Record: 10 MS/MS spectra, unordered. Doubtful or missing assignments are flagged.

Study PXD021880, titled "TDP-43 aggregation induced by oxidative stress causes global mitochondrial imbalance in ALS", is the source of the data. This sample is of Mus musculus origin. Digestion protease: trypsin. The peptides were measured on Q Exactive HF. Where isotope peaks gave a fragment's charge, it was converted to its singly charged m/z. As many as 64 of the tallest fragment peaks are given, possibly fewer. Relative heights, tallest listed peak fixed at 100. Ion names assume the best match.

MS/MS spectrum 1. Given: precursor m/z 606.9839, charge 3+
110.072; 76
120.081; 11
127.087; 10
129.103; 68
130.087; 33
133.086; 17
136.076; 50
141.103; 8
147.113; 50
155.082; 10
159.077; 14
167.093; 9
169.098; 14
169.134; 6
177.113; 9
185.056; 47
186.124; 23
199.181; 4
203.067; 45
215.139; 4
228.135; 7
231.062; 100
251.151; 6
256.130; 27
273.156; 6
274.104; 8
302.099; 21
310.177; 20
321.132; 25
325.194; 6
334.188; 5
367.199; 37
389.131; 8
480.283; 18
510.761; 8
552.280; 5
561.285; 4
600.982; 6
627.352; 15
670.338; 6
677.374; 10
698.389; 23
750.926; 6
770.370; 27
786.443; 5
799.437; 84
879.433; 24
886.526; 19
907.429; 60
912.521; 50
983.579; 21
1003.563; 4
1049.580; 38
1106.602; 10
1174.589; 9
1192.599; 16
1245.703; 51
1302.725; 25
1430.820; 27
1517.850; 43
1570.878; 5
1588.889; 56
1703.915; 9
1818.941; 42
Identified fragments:
* 147.113 = y1
* 310.177 = y2
* 367.199 = y3
* 480.283 = y4
* 627.352 = y5
* 698.389 = y6
* 799.437 = y7
* 912.521 = y8
* 1049.580 = y9
* 1245.703 = y11
* 1430.820 = y12
* 1517.850 = y13
* 1588.889 = y14
* 1703.915 = y15
* 231.062 = b2
* 302.099 = b3
* 389.131 = b4
* 770.370 = b7
* 907.429 = b8
* 510.761 = b9^2
* 561.285 = b10^2
* 1192.599 = b11
* 670.338 = b12^2
* 129.103 = y1-H2O
* 130.087 = y1-NH3
* 1570.878 = y14-H2O
* 552.280 = b10-H2O^2
* 1174.589 = b11-H2O
* 203.067 = a2
* 274.104 = a3
* 879.433 = a8
* 600.982 = precursor-H2O^3
* 1818.941 = precursor
* 159.077 = internal-AS
* 215.139 = internal-LT
* 251.151 = internal-HL
* 273.156 = internal-SK[Carbamidomethyl]
* 334.188 = internal-PVH
* 110.072 = imm. H
* 120.081 = imm. F
* 136.076 = imm. Y
Putative peptide: DDASK[Carbamidomethyl]PVHLTAFLGYK (0.70) or something unlisted (0.30)

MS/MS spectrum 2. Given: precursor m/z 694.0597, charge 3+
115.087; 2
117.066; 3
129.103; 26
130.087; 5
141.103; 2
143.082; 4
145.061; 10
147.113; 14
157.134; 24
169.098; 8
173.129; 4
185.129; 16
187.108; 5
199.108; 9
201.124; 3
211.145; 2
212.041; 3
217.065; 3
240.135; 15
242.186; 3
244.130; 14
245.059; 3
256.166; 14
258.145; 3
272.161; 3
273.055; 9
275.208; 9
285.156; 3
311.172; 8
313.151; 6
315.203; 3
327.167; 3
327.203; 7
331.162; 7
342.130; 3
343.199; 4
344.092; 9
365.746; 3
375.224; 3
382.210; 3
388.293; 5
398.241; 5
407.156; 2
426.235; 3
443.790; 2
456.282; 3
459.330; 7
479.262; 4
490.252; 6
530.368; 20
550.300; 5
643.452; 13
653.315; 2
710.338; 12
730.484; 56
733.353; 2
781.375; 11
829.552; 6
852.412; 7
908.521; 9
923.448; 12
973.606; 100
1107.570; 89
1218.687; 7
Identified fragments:
* 147.113 = y1
* 375.224 = y3
* 490.252 = y4
* 653.315 = y5
* 710.338 = y6
* 781.375 = y7
* 852.412 = y8
* 923.448 = y9
* 145.061 = b2
* 244.130 = b3
* 331.162 = b4
* 129.103 = y1-H2O
* 130.087 = y1-NH3
* 258.145 = y2-H2O
* 313.151 = b4-H2O
* 426.235 = b5-H2O
* 117.066 = a2
Putative peptide: SGVSLAALKKSLAAAGYDVEK as its M+2 isotope (0.99)
Elemental formula: C92H156N24O30; Share of listed intensity explained: 21%; Protein's organism: Mus musculus; Stretches of unproven order: S1-G2, L5-L12, V19-E20

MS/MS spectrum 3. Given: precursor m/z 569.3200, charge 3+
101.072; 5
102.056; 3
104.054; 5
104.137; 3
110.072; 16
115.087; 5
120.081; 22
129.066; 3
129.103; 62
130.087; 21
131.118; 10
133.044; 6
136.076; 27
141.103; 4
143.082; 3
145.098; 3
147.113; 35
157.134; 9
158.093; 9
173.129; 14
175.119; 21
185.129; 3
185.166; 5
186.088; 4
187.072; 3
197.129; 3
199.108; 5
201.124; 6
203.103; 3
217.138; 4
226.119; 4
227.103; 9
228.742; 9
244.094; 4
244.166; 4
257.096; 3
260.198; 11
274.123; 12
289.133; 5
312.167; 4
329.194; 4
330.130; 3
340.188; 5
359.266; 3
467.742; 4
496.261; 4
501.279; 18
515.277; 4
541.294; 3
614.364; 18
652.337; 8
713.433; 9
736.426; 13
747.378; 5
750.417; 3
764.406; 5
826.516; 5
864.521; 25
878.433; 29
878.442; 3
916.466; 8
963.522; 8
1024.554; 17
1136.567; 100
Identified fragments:
* 175.119 = y1
* 329.194 = y3
* 501.279 = y5
* 614.364 = y6
* 713.433 = y7
* 826.516 = y8
* 515.277 = b4
* 652.337 = b5
* 878.433 = b7
* 496.261 = b8^2
* 158.093 = y1-NH3
* 312.167 = y3-NH3
* 217.138 = a2
* 340.188 = internal-PEI
* 102.056 = imm. E
* 104.054 = imm. M
* 110.072 = imm. H
Putative peptide: MLNRHPEIVIATPGR as its M+2 isotope (0.99)
Elemental formula: C74H126N24O20S; Share of listed intensity explained: 24%; Protein's organism: Mus musculus; Stretches of unproven order: M1-R4, P6-E7, A11-T12, P13-G14

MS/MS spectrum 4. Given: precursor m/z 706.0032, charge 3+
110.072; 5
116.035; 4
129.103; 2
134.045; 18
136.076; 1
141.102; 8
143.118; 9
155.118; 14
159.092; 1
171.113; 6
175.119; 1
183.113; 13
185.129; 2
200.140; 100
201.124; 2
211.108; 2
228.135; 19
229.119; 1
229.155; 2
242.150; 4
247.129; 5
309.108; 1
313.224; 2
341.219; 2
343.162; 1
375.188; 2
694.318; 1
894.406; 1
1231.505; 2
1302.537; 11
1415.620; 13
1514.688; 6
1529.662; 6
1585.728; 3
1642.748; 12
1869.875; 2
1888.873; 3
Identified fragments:
* 134.045 = y1
* 247.129 = y2
* 375.188 = y4
* 1888.873 = y18
* 228.135 = b2
* 343.162 = b3
* 1529.662 = b14
* 1642.748 = b15
* 1869.875 = b18
* 116.035 = y1-H2O
* 229.119 = y2-H2O
* 211.108 = b2-NH3
* 200.140 = a2
* 143.118 = internal-VA-CO
* 171.113 = internal-VA
* 185.129 = internal-AL
* 242.150 = internal-AGI
* 341.219 = internal-LVAG
* 110.072 = imm. H
* 136.076 = imm. Y
Putative peptide: NIDDGTSDRPYSHALVAGID (0.90)
Elemental formula: C89H138N26O34; Precursor mass error: +0.4 ppm; Share of listed intensity explained: 71%; Protein's organism: Mus musculus; Stretches of unproven order: N1-I2, D4-A14, A17-G18

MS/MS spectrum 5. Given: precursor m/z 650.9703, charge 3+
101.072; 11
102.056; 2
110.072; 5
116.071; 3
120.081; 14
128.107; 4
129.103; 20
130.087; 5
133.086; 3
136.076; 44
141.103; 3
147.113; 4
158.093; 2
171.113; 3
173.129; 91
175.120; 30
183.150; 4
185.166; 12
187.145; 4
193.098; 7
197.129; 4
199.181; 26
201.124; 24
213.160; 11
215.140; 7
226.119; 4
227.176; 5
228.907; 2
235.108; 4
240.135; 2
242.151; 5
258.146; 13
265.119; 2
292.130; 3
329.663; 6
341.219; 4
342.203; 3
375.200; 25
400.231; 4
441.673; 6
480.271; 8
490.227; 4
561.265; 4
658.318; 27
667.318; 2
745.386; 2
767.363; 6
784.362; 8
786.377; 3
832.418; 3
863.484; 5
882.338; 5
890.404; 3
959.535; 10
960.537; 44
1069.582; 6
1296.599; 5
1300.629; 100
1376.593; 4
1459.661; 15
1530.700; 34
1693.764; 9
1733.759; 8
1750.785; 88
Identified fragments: no assignments
Putative peptide: none found

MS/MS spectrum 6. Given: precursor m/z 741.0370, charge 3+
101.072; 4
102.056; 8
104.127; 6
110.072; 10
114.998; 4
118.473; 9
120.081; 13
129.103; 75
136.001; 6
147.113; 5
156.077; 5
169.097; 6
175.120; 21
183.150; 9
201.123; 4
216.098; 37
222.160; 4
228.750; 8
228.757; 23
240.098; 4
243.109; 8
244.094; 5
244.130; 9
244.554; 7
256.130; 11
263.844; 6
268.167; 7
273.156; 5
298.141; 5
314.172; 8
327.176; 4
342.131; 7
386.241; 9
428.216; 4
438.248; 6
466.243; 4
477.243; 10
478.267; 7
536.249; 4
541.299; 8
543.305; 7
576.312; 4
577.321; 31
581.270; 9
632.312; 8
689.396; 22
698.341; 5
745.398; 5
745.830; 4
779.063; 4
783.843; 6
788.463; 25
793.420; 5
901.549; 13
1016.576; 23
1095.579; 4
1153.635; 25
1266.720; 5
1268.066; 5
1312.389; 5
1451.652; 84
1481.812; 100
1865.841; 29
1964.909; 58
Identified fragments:
* 175.120 = y1
* 632.312 = y6
* 745.398 = y7
* 1451.652 = y13
* 783.843 = y14^2
* 1865.841 = y16
* 1964.909 = y17
* 698.341 = y18^3
* 129.103 = b2^2
* 314.172 = internal-EIA
* 428.216 = internal-NEIA
* 102.056 = imm. E
Putative peptide: KKVWLDPNETNEIANANSR plus a sodium ion in place of a proton (+21.982 Da), site not determined (0.40) or something unlisted (0.60)

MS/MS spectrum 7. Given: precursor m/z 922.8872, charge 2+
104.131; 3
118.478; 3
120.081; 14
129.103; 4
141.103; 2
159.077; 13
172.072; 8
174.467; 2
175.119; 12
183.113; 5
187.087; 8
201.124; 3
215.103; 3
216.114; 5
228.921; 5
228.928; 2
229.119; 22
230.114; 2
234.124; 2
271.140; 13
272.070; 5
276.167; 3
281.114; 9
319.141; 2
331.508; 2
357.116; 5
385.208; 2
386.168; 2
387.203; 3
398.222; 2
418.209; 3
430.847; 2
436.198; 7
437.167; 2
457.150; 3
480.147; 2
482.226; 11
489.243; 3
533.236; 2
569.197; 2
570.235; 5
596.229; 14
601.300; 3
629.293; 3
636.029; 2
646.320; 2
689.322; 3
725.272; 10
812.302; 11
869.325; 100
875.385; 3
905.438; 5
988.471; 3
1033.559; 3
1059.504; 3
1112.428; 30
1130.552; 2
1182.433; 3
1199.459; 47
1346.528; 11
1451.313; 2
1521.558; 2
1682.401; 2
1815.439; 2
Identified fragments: no assignments
Putative peptide: unassigned

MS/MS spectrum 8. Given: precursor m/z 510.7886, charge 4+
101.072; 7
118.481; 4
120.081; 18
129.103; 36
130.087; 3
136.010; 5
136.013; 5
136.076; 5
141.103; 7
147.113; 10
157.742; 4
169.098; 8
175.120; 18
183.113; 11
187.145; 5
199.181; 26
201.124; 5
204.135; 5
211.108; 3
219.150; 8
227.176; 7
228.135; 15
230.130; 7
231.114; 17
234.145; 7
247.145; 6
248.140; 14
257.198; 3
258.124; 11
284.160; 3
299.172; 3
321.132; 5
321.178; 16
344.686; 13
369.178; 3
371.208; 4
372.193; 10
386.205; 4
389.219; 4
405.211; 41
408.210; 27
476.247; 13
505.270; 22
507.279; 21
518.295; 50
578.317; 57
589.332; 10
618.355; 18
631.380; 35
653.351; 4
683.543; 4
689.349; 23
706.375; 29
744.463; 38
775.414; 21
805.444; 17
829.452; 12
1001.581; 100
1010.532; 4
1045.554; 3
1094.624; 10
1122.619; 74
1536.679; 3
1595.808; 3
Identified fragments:
* 147.113 = y1
* 234.145 = y2
* 321.178 = y3
* 408.210 = y4
* 507.279 = y5
* 578.317 = y6
* 706.375 = y7
* 805.444 = y8
* 257.198 = b2
* 129.103 = b2^2
* 505.270 = b10^2
* 1122.619 = b11
* 618.355 = b12^2
* 130.087 = y1-NH3
* 689.349 = y7-NH3
* 344.686 = y7-H2O^2
* 1094.624 = a11
* 284.160 = internal-PSV
* 299.172 = internal-VQA
* 386.205 = internal-QAVS
* 101.072 = imm. Q
Putative peptide: KKPAGPSVS[Formyl]ELIVQAVSSSK (0.40) or KKPAGPS[Formyl]VSELIVQAVSSSK (0.40) or something unlisted (0.20)
These differ only in where the modification sits.

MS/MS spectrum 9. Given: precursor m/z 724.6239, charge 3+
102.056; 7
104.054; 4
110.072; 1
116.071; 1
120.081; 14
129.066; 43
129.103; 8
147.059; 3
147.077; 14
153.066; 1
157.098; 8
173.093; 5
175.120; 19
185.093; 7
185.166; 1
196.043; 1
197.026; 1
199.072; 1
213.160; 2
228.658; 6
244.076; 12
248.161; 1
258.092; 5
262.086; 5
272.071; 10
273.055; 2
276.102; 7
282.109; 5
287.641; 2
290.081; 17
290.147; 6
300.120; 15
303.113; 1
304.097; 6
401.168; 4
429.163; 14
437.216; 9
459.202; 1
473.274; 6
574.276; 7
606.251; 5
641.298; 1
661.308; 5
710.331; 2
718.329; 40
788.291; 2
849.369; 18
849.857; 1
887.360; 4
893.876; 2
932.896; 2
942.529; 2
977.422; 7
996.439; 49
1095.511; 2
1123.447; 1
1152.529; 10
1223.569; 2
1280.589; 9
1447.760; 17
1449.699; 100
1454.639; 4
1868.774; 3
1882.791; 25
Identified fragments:
* 175.120 = y1
* 290.147 = y2
* 437.216 = y3
* 574.276 = y4
* 287.641 = y4^2
* 661.308 = y5
* 718.329 = y6
* 849.369 = y7
* 996.439 = y8
* 1095.511 = y9
* 1152.529 = y10
* 1223.569 = y11
* 1280.589 = y12
* 1454.639 = y13
* 849.857 = y15^2
* 1882.791 = y17
* 290.081 = b2
* 932.896 = y17-H2O^2
* 272.071 = b2-H2O
* 102.056 = a1
* 262.086 = a2
* 129.066 = internal-GA
* 129.103 = internal-GV-CO
* 157.098 = internal-GV
* 185.093 = internal-PS
* 258.092 = internal-C[Carbamidomethyl]P
* 276.102 = internal-MGS
* 282.109 = internal-PSD-H2O
* 300.120 = internal-PSD
* 303.113 = internal-C[Propionamide]GA
* 304.097 = internal-EC[Propionamide]
* 429.163 = internal-PSDE
* 104.054 = imm. M
* 110.072 = imm. H
* 120.081 = imm. F
Putative peptide: EC[Carbamidomethyl]PSDEC[Propionamide]GAGVFMGSHFDR (0.90)
Elemental formula: C89H130N26O32S3; Precursor mass error: -0.4 ppm; Share of listed intensity explained: 65%; Protein's organism: Mus musculus; Stretches of unproven order: E1-C2, P3-S4, D5-E6

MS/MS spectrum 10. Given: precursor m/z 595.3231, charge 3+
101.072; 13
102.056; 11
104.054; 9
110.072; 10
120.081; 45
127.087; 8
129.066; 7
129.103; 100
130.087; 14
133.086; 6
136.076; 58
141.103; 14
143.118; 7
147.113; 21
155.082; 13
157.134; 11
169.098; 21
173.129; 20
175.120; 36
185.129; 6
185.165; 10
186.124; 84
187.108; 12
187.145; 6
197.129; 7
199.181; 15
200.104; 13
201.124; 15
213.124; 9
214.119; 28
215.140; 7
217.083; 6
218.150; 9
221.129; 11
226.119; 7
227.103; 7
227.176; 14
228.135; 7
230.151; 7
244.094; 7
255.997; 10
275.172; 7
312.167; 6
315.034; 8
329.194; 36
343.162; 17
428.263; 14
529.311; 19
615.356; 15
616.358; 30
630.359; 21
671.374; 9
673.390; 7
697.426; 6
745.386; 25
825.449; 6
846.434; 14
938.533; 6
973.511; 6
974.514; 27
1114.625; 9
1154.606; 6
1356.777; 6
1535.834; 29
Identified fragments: no assignments
Putative peptide: no peptide assigned